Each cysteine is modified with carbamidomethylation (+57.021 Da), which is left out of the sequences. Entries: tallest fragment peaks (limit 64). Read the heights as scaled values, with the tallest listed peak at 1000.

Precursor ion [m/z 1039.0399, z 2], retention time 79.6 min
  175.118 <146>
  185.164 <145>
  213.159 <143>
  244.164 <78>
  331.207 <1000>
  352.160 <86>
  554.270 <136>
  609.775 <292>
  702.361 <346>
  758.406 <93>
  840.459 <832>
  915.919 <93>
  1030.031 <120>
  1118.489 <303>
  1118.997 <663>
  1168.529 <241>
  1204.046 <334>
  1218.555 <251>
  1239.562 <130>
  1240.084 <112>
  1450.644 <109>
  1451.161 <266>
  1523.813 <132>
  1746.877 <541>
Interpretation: ANPDRPAQGAVIEAQLDVGR (90%)
Precursor error: -2.9 ppm
Bond coverage: 5 of 19
Protein: Translation initiation factor IF-2 (infB, Q5LWL4)
Protein positions: 503-522
Species: Ruegeria pomeroyi
Measured neutral mass: 2076.065 Da
Explained peaks:
  175.118 <146> <y1>
  185.164 <145> <internal VI-CO>
  213.159 <143> <internal VI>
  244.164 <78> <?>
  331.207 <1000> <y3>
  352.160 <86> <?>
  554.270 <136> <b5>
  609.775 <292> <?>
  702.361 <346> <?>
  758.406 <93> <y7>
  840.459 <832> <y16++>
  915.919 <93> <?>
  1030.031 <120> <prec-H2O++>
  1118.489 <303> <?>
  1118.997 <663> <?>
  1168.529 <241> <?>
  1204.046 <334> <?>
  1218.555 <251> <?>
  1239.562 <130> <?>
  1240.084 <112> <?>
  1450.644 <109> <?>
  1451.161 <266> <?>
  1523.813 <132> <y15>
  1746.877 <541> <b17>

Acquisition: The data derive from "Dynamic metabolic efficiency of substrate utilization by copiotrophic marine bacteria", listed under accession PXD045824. Organisms in this study: Alteromonas macleodii and Ruegeria pomeroyi DSS-3. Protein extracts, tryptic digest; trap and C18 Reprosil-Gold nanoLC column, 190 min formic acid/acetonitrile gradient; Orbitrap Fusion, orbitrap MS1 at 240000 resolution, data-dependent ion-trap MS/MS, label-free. Experimental condition: strain: DSS-3; material: cells; medium: acetate. Protease used: trypsin. For these measurements the instrument was Orbitrap Fusion.